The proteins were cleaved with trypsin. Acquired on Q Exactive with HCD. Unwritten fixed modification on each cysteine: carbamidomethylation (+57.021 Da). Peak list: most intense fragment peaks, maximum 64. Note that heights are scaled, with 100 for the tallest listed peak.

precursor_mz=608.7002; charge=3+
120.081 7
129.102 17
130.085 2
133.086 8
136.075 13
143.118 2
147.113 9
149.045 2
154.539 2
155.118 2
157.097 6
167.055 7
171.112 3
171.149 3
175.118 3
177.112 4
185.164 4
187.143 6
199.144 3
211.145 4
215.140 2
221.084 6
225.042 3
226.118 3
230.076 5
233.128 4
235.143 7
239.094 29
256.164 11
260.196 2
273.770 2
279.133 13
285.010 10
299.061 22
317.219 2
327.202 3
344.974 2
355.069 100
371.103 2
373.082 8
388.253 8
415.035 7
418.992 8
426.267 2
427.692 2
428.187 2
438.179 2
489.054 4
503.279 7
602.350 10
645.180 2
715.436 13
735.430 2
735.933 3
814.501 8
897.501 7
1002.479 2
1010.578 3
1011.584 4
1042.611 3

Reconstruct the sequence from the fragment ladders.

The precursor has m/z 608.7002 and charge 3+, which gives a neutral mass of 1823.079 Da.

The y series goes from the C-terminus, and its starting value is water plus a proton (19.018):
y1 147.113: +128.095 = K
y2 260.196: +113.083 = L/I
y3 317.219: +57.023 = G
y4 388.253: +71.034 = A
y5 503.279: +115.026 = D
y6 602.350: +99.071 = V
y7 715.436: +113.086 = L/I
y8 814.501: +99.065 = V
y10 1042.611: +228.110 = perhaps D + L/I, or E + V, or M + P (order unknown)
Subtracting the last y ion from MH+: 781.48 = unidentified residues

From a start of one proton (1.007), the b ions read from the N-terminal end:
b(n) 157.097: +156.090 = perhaps R, or G + V (order unknown)
b(n) 256.164: +99.067 = V
b(n) 426.267: +170.103 = perhaps A + V, or G + L/I (order unknown)
b(n) 897.501: +471.234 = unidentified residues
b(n) 1010.578: +113.077 = L/I

Given the precursor mass, the b ion at 426.267 and the y ion at 1042.611 break bonds that are 356.22 apart: unidentified residues
Given the precursor mass, the b ion at 897.501 and the y ion at 1042.611 break bonds that are 115.02 apart: D

Putting the steps together: [156.090 Da]V[170.103 Da][356.22 Da]DLVLVDAGLK. This is not a full sequence. Any L could be I.

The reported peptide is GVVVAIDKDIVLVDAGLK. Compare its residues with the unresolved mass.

GV accounts for the 156.090 gap (calc. 156.090).
VA accounts for the 170.103 gap (calc. 170.106).
IDK accounts for the 356.22 gap (calc. 356.206).
Calculated mass 1823.077 Da; observed 1823.079 Da.

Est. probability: 99%
Interpreted peaks: 129.10 (a2) | 130.09 (y1-NH3) | 147.11 (y1) | 157.10 (b2) | 256.16 (b3) | 260.20 (y2) | 317.22 (y3) | 388.25 (y4) | 426.27 (b5) | 503.28 (y5) | 602.35 (y6) | 715.44 (y7) | 735.43 (y14²⁺) | 735.93 (y14²⁺ 13C) | 814.50 (y8) | 897.50 (b9) | 1010.58 (b10) | 1011.58 (b10 13C) | 1042.61 (y10)